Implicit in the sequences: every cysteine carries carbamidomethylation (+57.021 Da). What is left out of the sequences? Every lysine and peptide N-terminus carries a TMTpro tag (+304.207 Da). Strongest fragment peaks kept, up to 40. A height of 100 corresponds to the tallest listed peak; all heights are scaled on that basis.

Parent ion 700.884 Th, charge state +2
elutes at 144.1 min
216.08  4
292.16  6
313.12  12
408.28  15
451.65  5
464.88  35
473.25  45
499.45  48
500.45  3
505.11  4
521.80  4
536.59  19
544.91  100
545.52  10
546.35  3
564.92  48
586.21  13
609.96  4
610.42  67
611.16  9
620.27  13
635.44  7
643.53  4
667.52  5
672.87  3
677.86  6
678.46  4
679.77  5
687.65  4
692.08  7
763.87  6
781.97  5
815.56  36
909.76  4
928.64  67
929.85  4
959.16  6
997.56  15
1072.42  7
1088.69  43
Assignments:
313.12: y2
473.25: y3
586.21: y4
692.08: p-H2O++
815.56: b5
928.64: b6
997.56: y8
1088.69: b7
Match: VANLLLCMY - 99%
Mods: only the fixed ones; Calculated mass: 1399.7528 Da; Explained intensity: 34%; Bonds covered: 4 of 8; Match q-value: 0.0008; Measured neutral mass: 1399.753 Da; Cleavage: one end was not made by the enzyme; Residues whose order the peaks leave open: A2-L5, M8-Y9

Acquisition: The sample was sourced from Mus musculus. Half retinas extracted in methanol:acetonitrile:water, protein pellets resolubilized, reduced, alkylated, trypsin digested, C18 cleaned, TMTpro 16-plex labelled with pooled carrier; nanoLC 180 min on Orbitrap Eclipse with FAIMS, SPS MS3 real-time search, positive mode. Recorded for this sample: material: retina; mixed conditions: nine mouse strains at 4, 12 and 18 months, both sexes, plus pooled carrier channel. For digestion, trypsin was used. For these measurements the instrument was Orbitrap Eclipse and fragmentation was done by CID. MS2 resolution: low (0.5 m/z tolerance).